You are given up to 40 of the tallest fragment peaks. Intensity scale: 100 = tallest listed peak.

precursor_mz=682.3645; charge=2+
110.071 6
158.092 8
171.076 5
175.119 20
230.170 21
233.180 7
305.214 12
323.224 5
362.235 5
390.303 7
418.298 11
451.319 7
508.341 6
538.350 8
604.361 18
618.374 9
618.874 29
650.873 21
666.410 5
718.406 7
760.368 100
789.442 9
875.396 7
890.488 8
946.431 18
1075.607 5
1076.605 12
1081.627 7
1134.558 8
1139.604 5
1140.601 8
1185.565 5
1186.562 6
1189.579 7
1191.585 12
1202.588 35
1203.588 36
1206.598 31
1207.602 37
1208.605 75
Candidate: (+304.21)-LADGGATNQGR
Estimated confidence: firm
Also possible: nothing close
Modifications: a TMTpro tag on the N-terminus
Formula: C49[13C]7H95N17[15N]2O20
Monoisotopic mass: 1362.7176 Da
Bond coverage: 7 of 10
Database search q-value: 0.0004
Observed mass: 1362.714 Da
Ion assignments:
110.071 6 unassigned
158.092 8 y1-NH3
171.076 5 unassigned
175.119 20 y1
230.170 21 unassigned
233.180 7 unassigned
305.214 12 intact tag
323.224 5 unassigned
362.235 5 unassigned
390.303 7 a1
418.298 11 b1
451.319 7 unassigned
508.341 6 unassigned
538.350 8 unassigned
604.361 18 b3
618.374 9 unassigned
618.874 29 unassigned
650.873 21 unassigned
666.410 5 unassigned
718.406 7 b5
760.368 100 y8
789.442 9 b6
875.396 7 y9
890.488 8 b7
946.431 18 y10
1075.607 5 unassigned
1076.605 12 unassigned
1081.627 7 unassigned
1134.558 8 unassigned
1139.604 5 unassigned
1140.601 8 unassigned
1185.565 5 unassigned
1186.562 6 unassigned
1189.579 7 unassigned
1191.585 12 unassigned
1202.588 35 unassigned
1203.588 36 unassigned
1206.598 31 unassigned
1207.602 37 unassigned
1208.605 75 unassigned

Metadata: Taxon: Homo sapiens. The digest was prepared with trypsin. The fragmentation method was HCD, and the measurements were made on Orbitrap Exploris 480.